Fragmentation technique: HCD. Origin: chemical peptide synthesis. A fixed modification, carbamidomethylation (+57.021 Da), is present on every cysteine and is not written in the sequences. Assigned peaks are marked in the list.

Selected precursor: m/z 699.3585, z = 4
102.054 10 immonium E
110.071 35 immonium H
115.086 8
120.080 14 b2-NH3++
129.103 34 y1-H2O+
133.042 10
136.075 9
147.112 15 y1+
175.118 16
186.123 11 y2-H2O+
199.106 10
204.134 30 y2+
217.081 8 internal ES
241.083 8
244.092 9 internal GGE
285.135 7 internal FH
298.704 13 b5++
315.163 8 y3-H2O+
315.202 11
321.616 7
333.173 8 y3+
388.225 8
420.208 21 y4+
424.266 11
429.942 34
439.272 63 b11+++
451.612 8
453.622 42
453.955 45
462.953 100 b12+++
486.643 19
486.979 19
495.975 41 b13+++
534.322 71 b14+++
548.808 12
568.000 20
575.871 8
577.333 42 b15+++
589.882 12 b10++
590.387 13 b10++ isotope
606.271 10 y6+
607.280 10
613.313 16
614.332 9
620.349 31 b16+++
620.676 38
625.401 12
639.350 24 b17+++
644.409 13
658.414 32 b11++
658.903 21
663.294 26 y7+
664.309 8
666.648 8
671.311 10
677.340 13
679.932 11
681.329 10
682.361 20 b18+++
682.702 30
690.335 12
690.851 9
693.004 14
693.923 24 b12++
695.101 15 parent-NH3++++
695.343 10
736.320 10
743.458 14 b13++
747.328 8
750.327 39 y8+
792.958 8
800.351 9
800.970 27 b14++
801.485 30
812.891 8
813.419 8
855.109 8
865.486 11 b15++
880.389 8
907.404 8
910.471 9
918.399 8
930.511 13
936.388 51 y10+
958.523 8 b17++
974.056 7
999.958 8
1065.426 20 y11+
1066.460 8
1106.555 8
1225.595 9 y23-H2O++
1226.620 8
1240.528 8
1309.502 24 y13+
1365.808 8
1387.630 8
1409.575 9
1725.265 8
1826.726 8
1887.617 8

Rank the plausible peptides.
RVALRPKPLFHAVDEEGESGGESEGK (prob. 99%)

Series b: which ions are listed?
b5, b10, b11, b12, b13, b14, b15, b16, b17 and b18.